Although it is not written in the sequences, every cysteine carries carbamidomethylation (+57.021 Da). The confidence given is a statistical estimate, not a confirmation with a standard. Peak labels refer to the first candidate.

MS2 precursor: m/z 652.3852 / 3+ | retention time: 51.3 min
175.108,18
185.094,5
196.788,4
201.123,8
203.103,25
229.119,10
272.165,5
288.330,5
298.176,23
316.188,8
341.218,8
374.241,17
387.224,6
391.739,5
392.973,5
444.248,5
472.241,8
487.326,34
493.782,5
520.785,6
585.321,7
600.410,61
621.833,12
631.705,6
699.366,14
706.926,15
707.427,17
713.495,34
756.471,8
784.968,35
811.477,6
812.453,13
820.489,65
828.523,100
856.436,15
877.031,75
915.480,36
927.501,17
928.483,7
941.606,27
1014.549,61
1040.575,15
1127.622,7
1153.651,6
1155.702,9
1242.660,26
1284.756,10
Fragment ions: {"y3 +NLK": 374.241, "y4 +L": 487.326, "y5 +I": 600.410, "y6 +I": 713.495, "y7 +D": 828.523, "y8 +I": 941.606, "y10 +DV": 1155.702, "y11 +E": 1284.756, "y12++ +K": 706.926, "y14++ +GV": 784.968, "y15++ +A": 820.489, "y16++ +I": 877.031, "b2 +TT": 203.103, "b3 +I": 316.188, "b4 +A": 387.224, "b5 +G": 444.248, "b9": 915.480, "b10 +V": 1014.549, "b12 +ID": 1242.660, "b12++": 621.833, "b2-H2O": 185.094, "b3-H2O": 298.176, "a2": 175.108, "int. ID-CO": 201.123, "int. ID": 229.119, "int. ILN": 341.218, "int. VKED": 472.241, "y12++ isotope": 707.427}
Assignment: TTIAGVKEDVIDIILNLK
Match confidence: almost certain, 99%
PTMs: none
Theoretical neutral mass: 1954.1350 Da
Error: -0.7 ppm
Matched intensity: 83%
Cleavages seen: 14 of 17
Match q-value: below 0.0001
Protein: DNA-directed RNA polymerase subunit alpha (rpoA, A0A0D8FWV2)
Species: Ferrimicrobium acidiphilum
Observed mass: 1954.134 Da
Termini: one end was not made by the enzyme
Stretches of unproven order: N16-K18

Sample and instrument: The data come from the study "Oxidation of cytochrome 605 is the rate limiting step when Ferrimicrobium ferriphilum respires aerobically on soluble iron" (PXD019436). Derived from Ferrimicrobium acidiphilum DSM 19497. Experimental condition: strain: DSM 19497; material: cells. The protease used was trypsin. Precursors were fragmented using HCD; instrument: Orbitrap Fusion.